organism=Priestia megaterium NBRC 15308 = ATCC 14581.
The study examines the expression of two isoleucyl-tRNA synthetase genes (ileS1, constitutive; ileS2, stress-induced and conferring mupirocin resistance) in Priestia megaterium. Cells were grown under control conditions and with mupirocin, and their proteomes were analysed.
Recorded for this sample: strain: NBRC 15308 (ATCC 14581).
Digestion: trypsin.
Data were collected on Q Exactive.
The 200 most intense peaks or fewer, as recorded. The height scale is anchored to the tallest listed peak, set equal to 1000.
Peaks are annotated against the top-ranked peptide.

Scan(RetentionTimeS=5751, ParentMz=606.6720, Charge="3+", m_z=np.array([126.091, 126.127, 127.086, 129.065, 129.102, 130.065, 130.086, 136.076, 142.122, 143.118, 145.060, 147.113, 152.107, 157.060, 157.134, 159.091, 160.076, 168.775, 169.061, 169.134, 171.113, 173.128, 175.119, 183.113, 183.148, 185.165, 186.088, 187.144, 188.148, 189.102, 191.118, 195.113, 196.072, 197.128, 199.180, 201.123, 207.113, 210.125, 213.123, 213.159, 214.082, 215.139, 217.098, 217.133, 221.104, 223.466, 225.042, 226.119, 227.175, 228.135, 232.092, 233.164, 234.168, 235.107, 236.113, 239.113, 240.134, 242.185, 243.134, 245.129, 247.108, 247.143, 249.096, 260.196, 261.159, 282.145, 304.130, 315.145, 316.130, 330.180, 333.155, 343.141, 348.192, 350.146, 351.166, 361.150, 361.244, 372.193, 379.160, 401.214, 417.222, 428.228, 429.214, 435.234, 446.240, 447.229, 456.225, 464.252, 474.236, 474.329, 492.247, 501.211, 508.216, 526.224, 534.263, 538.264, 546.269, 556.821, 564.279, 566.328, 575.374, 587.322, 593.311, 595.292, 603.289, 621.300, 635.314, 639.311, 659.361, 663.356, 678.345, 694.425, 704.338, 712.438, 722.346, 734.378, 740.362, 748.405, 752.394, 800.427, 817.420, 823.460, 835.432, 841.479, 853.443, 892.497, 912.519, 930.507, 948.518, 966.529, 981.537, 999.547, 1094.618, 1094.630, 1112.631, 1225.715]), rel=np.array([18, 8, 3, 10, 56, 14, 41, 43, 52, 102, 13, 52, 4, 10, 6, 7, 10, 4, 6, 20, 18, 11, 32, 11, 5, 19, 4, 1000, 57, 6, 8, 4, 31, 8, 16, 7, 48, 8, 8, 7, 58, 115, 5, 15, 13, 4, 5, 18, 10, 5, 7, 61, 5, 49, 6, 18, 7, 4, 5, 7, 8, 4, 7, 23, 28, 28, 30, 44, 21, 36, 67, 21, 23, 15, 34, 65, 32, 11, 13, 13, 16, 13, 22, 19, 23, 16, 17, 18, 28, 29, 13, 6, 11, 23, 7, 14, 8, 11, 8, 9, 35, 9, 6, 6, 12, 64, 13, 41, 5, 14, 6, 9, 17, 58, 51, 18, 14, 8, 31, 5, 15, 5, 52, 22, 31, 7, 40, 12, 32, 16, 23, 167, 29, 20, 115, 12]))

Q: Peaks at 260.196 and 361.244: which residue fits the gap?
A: Difference 101.048, in line with threonine (T) (residue mass 101.048).

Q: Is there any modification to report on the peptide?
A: None.

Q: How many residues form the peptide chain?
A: Number of residues: 17.

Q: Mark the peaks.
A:
m/z 147.113: y1+ +K
m/z 260.196: y2+ +L
m/z 361.244: y3+ +T
m/z 474.329: y4+ +L
m/z 575.374: y5+ +T
m/z 712.438: y6+ +H
m/z 841.479: y7+ +E
m/z 912.519: y8+ +A
m/z 999.547: y9+ +S
m/z 1112.631: y10+ +L
m/z 556.821: y10++
m/z 1225.715: y11+ +I
m/z 215.139: b2+ +TL
m/z 129.102: y1-H2O+
m/z 130.086: y1-NH3+
m/z 242.185: y2-H2O+
m/z 694.425: y6-H2O+
m/z 823.460: y7-H2O+
m/z 981.537: y9-H2O+
m/z 1094.618: y10-H2O+
m/z 197.128: b2-H2O+
m/z 187.144: a2+
m/z 143.118: internal-LG-CO
m/z 145.060: internal-GS
m/z 171.113: internal-LG
m/z 173.128: internal-LS-CO
m/z 183.113: internal-LS-H2O
m/z 199.180: internal-IL-CO
m/z 201.123: internal-LS
m/z 207.113: internal-SF-CO
m/z 214.082: internal-GSS-H2O
m/z 217.098: internal-SF-H2O
m/z 221.104: internal-HT-H2O
m/z 227.175: internal-IL
m/z 232.092: internal-GSS
m/z 233.164: internal-FI-CO
m/z 235.107: internal-SF
m/z 239.113: internal-HT
m/z 261.159: internal-FI
m/z 330.180: internal-SFI-H2O
m/z 348.192: internal-SFI
m/z 379.160: internal-GSSF
m/z 188.148: a2+ M+1
m/z 234.168: internal-FI-CO M+1
m/z 236.113: internal-SF M+1

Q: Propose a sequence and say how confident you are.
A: TLGSSFILSAEHTLTLK - high, 99%

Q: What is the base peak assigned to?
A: The identity of the m/z 187.144 peak is a2+: the first 2 residues (TL), charge 1+, minus CO.